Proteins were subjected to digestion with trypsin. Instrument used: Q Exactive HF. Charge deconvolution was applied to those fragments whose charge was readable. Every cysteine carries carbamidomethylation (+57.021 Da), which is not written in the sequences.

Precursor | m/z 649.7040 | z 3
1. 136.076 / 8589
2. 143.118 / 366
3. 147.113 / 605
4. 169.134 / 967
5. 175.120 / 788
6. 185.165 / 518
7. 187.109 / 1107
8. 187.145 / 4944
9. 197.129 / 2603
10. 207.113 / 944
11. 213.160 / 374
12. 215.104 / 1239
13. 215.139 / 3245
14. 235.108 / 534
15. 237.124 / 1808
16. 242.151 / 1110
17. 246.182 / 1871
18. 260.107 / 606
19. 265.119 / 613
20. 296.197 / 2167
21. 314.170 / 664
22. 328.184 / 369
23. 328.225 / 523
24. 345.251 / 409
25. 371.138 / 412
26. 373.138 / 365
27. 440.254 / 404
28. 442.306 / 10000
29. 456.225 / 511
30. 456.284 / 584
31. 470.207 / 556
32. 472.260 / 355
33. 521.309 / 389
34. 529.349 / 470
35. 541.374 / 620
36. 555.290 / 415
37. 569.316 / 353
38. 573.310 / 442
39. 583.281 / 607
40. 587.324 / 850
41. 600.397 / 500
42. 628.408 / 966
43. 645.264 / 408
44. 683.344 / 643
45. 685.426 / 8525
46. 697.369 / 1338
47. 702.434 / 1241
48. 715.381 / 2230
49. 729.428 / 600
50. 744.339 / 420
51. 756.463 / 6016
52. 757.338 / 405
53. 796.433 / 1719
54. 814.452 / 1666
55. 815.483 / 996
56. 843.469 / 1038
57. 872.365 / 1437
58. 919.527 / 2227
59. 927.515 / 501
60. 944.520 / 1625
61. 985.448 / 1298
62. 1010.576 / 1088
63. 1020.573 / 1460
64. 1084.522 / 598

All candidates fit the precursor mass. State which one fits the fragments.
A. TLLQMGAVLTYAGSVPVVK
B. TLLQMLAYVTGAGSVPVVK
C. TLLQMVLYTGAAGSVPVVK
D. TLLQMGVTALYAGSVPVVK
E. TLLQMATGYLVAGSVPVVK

Choice A, TLLQMGAVLTYAGSVPVVK.

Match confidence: firm
Fragment matches: 136.076 -> immonium Y, 147.113 -> y1, 185.165 -> int VL-CO, 187.109 -> int SV, 187.145 -> a2, 197.129 -> b2-H2O, 207.113 -> int YA-CO, 213.160 -> int VL, 215.139 -> b2, 235.108 -> int YA, 237.124 -> int TY-CO, 242.151 -> int LQ, 246.182 -> y2, 260.107 -> int QM, 265.119 -> int TY, 296.197 -> int VPV, 328.225 -> b3, 345.251 -> y3, 442.306 -> y4, 456.284 -> b4, 541.374 -> y5, 569.316 -> b5-H2O, 587.324 -> b5, 628.408 -> y6, 685.426 -> y7, 697.369 -> b7-H2O, 715.381 -> b7, 756.463 -> y8, 796.433 -> b8-H2O, 814.452 -> b8, 919.527 -> y9, 1010.576 -> b10-H2O, 1020.573 -> y10